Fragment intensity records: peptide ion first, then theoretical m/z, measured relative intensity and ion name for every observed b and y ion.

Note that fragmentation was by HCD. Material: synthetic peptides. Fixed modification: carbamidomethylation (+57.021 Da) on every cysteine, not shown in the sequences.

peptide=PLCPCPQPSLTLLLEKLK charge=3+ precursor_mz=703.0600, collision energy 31
147.113:92 y_1
211.144:330 b_2
260.197:86 y_2
371.175:883 b_3
372.255:33 y_6 2+
388.292:93 y_3
428.797:47 y_7 2+
468.228:58 b_4
479.321:83 y_8 2+
517.334:181 y_4
535.863:34 y_9 2+
579.379:24 y_10 2+
627.905:424 y_11 2+
628.258:999 b_5
630.419:336 y_5
725.311:54 b_6
740.461:258 y_13 2+
743.503:468 y_6
820.476:120 y_14 2+
853.370:660 b_7
856.587:271 y_7
869.003:440 y_15 2+
949.018:252 y_16 2+
957.634:473 y_8
1005.560:42 y_17 2+
1037.454:76 b_9
1070.718:199 y_9
1150.538:42 b_10
1157.750:113 y_10
1254.803:860 y_11
1479.915:204 y_13

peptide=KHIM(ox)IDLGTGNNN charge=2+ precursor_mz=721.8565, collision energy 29
133.061:414 y_1
247.104:867 y_2
266.161:454 b_2
361.147:251 y_3
379.245:818 b_3
418.168:251 y_4
434.241:55 b_7 2+
462.752:104 b_8 2+
513.276:230 b_9 2+
519.216:186 y_5
526.281:398 b_4
541.787:166 b_10 2+
576.237:357 y_6
598.808:406 b_11 2+
639.365:719 b_5
655.830:623 b_12 2+
689.321:239 y_7
754.392:844 b_6
804.348:95 y_8
867.476:999 b_7
924.497:605 b_8
1025.545:548 b_9
1082.566:388 b_10
1196.609:433 b_11

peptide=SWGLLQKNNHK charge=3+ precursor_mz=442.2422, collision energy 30
147.113:331 y_1
274.119:221 b_2
284.172:60 y_2
331.140:54 b_3
384.709:67 y_6 2+
398.215:26 y_3
441.251:258 y_7 2+
497.793:54 y_8 2+
512.258:140 y_4
526.304:999 y_9 2+
557.308:19 b_5
619.344:145 y_10 2+
640.353:274 y_5
768.411:134 y_6
881.495:114 y_7

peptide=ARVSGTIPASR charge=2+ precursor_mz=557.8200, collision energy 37
175.119:802 y_1
228.146:330 b_2
262.151:50 y_2
327.214:48 b_3
333.188:52 y_3
343.203:32 b_7 2+
391.730:40 b_8 2+
430.241:672 y_4
444.251:43 y_9 2+
471.267:28 b_5
522.301:126 y_10 2+
543.325:236 y_5
572.315:346 b_6
644.373:103 y_6
685.399:869 b_7
701.394:448 y_7
788.426:999 y_8
853.489:155 b_9
887.495:882 y_9
940.521:154 b_10

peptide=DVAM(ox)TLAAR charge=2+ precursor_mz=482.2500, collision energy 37
175.119:300 y_1
215.103:654 b_2
215.642:15 y_4 2+
246.156:113 y_2
286.140:214 b_3
317.193:367 y_3
339.684:13 y_6 2+
430.277:414 y_4
433.175:7 b_4
531.325:999 y_5
534.223:4 b_5
678.360:151 y_6
749.397:206 y_7

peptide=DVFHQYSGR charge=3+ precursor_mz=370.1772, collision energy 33
175.119:999 y_1
232.140:158 y_2
319.172:258 y_3
374.180:488 y_6 2+
482.236:527 y_4
610.294:919 y_5
747.353:101 y_6

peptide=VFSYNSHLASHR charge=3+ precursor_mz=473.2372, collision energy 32
175.119:474 y_1
247.144:163 b_2
312.178:59 y_2
360.699:270 y_6 2+
399.210:285 y_3
404.215:140 y_7 2+
461.236:325 y_8 2+
470.247:640 y_4
542.768:294 y_9 2+
583.331:591 y_5
586.284:999 y_10 2+
659.818:433 y_11 2+
720.390:336 y_6
807.422:573 y_7
921.465:332 y_8
1084.528:41 y_9

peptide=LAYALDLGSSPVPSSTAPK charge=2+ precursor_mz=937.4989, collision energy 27
147.113:36 y_1
185.128:106 b_2
244.166:332 y_2
315.203:117 y_3
348.192:458 b_3
416.250:80 y_4
419.229:518 b_4
503.282:86 y_5
532.313:164 b_5
590.314:31 y_6
647.340:514 b_6
687.367:973 y_7
728.388:20 y_15 2+
760.424:180 b_7
786.436:32 y_8
817.445:94 b_8
845.438:31 y_17 2+
883.488:789 y_9
904.477:54 b_9
970.520:368 y_10
991.509:39 b_10
1057.552:355 y_11
1114.574:999 y_12
1187.631:40 b_12
1227.658:287 y_13
1342.685:374 y_14
1455.769:140 y_15
1526.806:40 y_16

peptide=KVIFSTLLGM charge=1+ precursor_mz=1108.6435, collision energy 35
150.058:63 y_1
207.080:60 y_2
228.171:112 b_2
320.164:91 y_3
341.255:489 b_3
488.323:408 b_4
575.355:289 b_5
676.403:625 b_6
768.396:312 y_7
789.487:999 b_7
902.571:593 b_8
959.592:125 b_9

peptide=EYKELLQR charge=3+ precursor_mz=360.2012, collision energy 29
152.092:3 y_2 2+
175.119:239 y_1
208.634:38 y_3 2+
265.176:2 y_4 2+
303.178:999 y_2
393.745:27 y_6 2+
416.262:523 y_3
421.208:23 b_3
475.277:2 y_7 2+
529.346:71 y_4
550.251:21 b_4
658.388:65 y_5
663.335:12 b_5
786.483:4 y_6

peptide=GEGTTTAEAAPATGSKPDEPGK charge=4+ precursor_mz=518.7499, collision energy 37
147.113:281 y_1
187.071:333 b_2
204.134:213 y_2
244.093:89 b_3
301.187:999 y_3
321.658:104 y_6 2+
395.203:56 y_12 3+
430.230:247 y_4
508.256:77 y_10 2+
543.775:46 y_11 2+
592.301:149 y_12 2+
610.302:51 y_19 3+
627.820:49 y_13 2+
642.309:578 y_6
747.316:100 b_8
818.353:83 b_9
857.436:72 y_8
914.458:77 y_9
1183.595:60 y_12

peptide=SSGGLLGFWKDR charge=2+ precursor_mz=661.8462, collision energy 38
175.071:71 b_2
175.119:299 y_1
232.093:7 b_3
289.114:258 b_4
290.146:77 y_2
402.198:99 b_5
404.709:73 y_6 2+
418.241:94 y_3
461.251:90 y_7 2+
515.282:10 b_6
517.793:18 y_8 2+
546.303:32 y_9 2+
574.814:35 y_10 2+
604.320:215 y_4
618.330:37 y_11 2+
751.389:134 y_5
808.410:999 y_6
921.494:584 y_7
1034.578:68 y_8
1091.600:57 y_9
1148.621:138 y_10
1235.653:6 y_11

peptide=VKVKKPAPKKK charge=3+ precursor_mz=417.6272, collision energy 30
147.113:400 y_1
228.171:569 b_2
250.681:162 y_4 2+
275.208:208 y_2
327.239:180 b_3
398.774:214 y_7 2+
462.821:290 y_8 2+
500.355:613 y_4
512.355:999 y_9 2+
576.403:619 y_10 2+
668.445:906 y_6
796.540:308 y_7